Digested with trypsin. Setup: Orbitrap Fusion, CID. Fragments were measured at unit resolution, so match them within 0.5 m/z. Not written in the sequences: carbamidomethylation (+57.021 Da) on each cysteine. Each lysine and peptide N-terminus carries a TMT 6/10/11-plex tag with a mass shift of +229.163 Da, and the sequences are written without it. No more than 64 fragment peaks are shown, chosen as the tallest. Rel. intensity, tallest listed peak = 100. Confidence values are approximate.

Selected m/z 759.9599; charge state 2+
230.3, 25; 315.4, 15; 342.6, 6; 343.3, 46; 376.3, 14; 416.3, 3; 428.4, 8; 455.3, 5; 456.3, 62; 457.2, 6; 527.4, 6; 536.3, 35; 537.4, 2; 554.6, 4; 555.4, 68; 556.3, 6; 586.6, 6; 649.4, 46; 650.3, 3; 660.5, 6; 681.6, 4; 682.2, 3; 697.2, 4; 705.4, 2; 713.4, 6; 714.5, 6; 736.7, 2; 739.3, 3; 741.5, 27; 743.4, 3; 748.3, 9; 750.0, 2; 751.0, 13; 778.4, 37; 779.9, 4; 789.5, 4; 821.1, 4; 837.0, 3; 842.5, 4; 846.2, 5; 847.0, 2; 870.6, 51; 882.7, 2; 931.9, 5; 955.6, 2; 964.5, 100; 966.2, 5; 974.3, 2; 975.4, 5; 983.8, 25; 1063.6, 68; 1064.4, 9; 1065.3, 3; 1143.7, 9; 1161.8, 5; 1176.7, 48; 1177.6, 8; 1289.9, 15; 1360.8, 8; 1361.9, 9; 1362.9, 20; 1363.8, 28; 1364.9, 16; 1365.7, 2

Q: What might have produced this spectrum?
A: LIVWEICK
Posterior probability: 0.99

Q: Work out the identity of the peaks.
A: {"376.3": "y1", "536.3": "y2", "649.4": "y3", "778.4": "y4", "964.5": "y5", "1063.6": "y6", "1176.7": "y7", "343.3": "b1", "456.3": "b2", "555.4": "b3", "741.5": "b4", "870.6": "b5", "983.8": "b6", "1143.7": "b7", "315.4": "a1", "428.4": "a2", "527.4": "a3", "842.5": "a5", "955.6": "a6", "751.0": "precursor-H2O++", "457.2": "b2 13C", "556.3": "b3 13C", "650.3": "y3 13C", "1064.4": "y6 13C", "1177.6": "y7 13C"}

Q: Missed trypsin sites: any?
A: There are none.

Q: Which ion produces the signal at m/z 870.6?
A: At m/z 870.6: b5, corresponding to the first 5 residues (LIVWE), charge 1+.